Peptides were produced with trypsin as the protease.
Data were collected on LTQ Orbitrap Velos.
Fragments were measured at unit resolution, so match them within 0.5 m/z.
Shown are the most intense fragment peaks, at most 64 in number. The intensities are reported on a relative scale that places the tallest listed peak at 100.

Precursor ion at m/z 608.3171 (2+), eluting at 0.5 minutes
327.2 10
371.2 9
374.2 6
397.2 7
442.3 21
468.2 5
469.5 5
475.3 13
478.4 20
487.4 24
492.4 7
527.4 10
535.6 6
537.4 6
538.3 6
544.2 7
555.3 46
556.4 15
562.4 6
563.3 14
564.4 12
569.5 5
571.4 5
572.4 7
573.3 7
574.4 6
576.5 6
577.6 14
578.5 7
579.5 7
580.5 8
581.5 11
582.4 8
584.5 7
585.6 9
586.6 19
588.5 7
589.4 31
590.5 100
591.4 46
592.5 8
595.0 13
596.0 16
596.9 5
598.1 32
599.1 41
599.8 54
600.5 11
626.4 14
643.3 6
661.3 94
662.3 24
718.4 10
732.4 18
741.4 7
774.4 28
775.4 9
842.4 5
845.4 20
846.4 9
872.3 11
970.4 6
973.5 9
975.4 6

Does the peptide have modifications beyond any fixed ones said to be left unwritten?
None.

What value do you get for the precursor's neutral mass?
Result 1214.620 Da; calc: (m/z − 1.00728) × 2.

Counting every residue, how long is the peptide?
Length: 11 residues.

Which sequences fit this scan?
LEQAIADTQAR (firm)

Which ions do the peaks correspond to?
374.2 y_3 +QAR | 475.3 y_4 +T | 590.5 y_5 +D | 661.3 y_6 +A | 774.4 y_7 +I | 845.4 y_8 +A | 973.5 y_9 +Q | 487.4 y_9++ | 371.2 b_3 +LEQ | 442.3 b_4 +A | 555.3 b_5 +I | 626.4 b_6 +A | 741.4 b_7 +D | 842.4 b_8 +T | 970.4 b_9 +Q | 572.4 y_5-H2O | 643.3 y_6-H2O | 537.4 b_5-H2O | 538.3 b_5-NH3 | 527.4 a_5 | 599.1 precursor-H2O++ | 556.4 b_5 13C | 591.4 y_5 13C | 662.3 y_6 13C | 775.4 y_7 13C | 846.4 y_8 13C

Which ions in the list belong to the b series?
b3, b4, b5, b6, b7, b8 and b9.